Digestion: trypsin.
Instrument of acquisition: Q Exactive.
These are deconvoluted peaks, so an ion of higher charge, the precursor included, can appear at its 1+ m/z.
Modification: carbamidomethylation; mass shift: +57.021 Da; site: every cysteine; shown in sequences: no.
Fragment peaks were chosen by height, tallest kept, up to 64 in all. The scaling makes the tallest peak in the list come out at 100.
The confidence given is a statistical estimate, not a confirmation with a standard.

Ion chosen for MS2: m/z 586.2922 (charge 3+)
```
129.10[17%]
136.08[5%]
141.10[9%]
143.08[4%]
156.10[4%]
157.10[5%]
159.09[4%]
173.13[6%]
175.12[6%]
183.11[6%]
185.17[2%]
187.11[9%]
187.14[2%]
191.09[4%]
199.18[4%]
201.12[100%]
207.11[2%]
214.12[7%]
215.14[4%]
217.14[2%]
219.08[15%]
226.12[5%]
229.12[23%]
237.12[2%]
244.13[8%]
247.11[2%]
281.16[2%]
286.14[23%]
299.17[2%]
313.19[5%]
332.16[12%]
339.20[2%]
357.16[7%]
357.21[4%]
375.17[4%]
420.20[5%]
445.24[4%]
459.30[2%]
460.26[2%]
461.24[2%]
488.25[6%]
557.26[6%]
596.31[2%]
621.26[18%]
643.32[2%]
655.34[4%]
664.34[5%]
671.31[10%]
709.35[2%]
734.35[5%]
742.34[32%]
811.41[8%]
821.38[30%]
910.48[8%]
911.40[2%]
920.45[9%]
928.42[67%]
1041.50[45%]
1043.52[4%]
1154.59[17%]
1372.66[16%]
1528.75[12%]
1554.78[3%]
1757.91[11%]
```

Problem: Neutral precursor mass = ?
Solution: M = (m/z − 1.00728) × 3 = 1755.855 Da.

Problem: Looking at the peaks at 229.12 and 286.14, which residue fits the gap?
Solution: Gap of 57.02 observed, consistent with residue mass 57.02 for glycine (G).

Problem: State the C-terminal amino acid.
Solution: Arginine (R)

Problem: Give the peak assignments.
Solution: 175.12 y1 +R | 420.20 y3 +NM | 557.26 y4 +H | 671.31 y5 +N | 742.34 y6 +A | 928.42 y7 +W | 1041.50 y8 +I | 1154.59 y9 +I | 643.32 y10++ +M | 1372.66 y11 +S | 1528.75 y13 +GV | 229.12 b2 +DL | 286.14 b3 +G | 911.40 y7-NH3 | 201.12 a2 | 129.10 int(GV-CO) | 157.10 int(GV) | 187.11 int(VS) | 191.09 int(SM-CO) | 219.08 int(SM) | 226.12 int(GVS-H2O) | 244.13 int(GVS) | 332.16 int(SMI) | 357.21 int(LGVS) | 375.17 int(GVSM) | 445.24 int(SMII) | 159.09 imm. W

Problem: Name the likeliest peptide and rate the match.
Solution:
1. DLGVSMIIWANHNMR, high

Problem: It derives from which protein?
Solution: phosphoenolpyruvate mutase (NEMVEDRAFT_v1g189422, A7SG07), residues 216 to 230.